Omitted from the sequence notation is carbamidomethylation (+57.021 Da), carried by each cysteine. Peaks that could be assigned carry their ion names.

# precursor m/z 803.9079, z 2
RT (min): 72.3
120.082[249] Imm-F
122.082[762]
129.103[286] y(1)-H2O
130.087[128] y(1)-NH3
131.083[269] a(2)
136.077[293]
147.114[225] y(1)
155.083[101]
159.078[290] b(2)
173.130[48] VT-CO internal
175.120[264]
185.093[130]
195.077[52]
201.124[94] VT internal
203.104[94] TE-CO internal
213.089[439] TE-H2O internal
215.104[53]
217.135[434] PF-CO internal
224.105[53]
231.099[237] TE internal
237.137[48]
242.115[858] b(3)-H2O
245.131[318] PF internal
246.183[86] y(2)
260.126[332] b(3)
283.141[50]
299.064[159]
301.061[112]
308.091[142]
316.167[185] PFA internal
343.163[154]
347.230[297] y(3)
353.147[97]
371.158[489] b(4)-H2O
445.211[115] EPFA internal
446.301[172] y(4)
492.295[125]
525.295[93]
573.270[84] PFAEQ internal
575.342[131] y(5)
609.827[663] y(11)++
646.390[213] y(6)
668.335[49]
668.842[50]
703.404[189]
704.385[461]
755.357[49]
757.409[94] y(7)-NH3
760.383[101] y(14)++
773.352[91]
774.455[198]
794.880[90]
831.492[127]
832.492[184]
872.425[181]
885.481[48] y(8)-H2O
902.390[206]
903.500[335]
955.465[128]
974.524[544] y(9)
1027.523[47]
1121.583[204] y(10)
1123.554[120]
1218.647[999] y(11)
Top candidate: SATEPFAEQAEVTVK
Confidence: very high
Modified residues: none | Calculated monoisotopic mass: 1605.7886 Da | Share of listed intensity explained: 63% | Bond coverage: 12 of 14 | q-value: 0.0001 | Measured neutral mass: 1605.801 Da

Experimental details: Species in the dataset: Ixodes scapularis and Oryctolagus cuniculus. The sample: extract: urea protein extract, trypsin digest. Digest: trypsin. Mass spectrometer used: Q Exactive HF.